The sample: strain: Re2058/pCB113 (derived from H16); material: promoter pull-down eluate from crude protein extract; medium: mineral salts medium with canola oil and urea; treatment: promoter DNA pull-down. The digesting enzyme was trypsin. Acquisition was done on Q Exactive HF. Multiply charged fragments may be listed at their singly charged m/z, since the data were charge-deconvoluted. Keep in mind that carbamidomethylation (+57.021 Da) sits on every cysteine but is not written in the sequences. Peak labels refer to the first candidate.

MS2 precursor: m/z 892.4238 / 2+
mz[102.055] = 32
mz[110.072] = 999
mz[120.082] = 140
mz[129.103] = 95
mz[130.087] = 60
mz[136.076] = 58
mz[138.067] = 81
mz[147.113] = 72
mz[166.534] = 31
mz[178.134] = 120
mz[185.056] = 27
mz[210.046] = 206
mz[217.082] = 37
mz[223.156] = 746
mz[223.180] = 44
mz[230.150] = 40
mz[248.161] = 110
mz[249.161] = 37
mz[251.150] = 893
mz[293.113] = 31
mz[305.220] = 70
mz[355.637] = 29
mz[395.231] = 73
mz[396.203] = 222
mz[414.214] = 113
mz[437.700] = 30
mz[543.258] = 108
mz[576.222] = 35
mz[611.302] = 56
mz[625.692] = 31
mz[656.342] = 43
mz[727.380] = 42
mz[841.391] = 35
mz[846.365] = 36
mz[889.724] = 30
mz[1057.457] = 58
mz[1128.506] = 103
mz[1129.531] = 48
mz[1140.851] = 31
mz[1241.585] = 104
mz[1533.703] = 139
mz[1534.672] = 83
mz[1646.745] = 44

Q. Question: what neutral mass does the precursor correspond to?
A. By the relation M = (m/z − 1.00728) × 2, M is 1782.833 Da.

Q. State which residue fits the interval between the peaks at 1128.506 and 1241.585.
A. The spacing comes out at 113.079. That corresponds to leucine or isoleucine (L/I), residue mass 113.084.

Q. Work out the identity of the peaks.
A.
147.113  y1
248.161  y2
395.231  y3
611.302  y5
841.391  y7
1057.457  y9
1128.506  y10
1241.585  y11
1533.703  y13
251.150  b2
414.214  b3
543.258  b4
656.342  b5
727.380  b6
129.103  y1-18
130.087  y1-17
230.150  y2-18
396.203  b3-18
223.156  a2
217.082  SE internal
293.113  YE internal
102.055  immonium E
110.072  immonium H
120.082  immonium F
136.076  immonium Y

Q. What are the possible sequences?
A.
1) HLYEIASETQ[Deamidated]SEFTK, probability 98%

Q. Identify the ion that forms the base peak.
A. m/z 110.072 = immonium H; the immonium ion of histidine.

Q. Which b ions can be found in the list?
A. b2, b3, b4, b5 and b6.

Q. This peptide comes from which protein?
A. Phasin (phaP1, Q0KBV4), residues 85 to 99.

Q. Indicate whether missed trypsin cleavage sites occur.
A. Zero missed sites.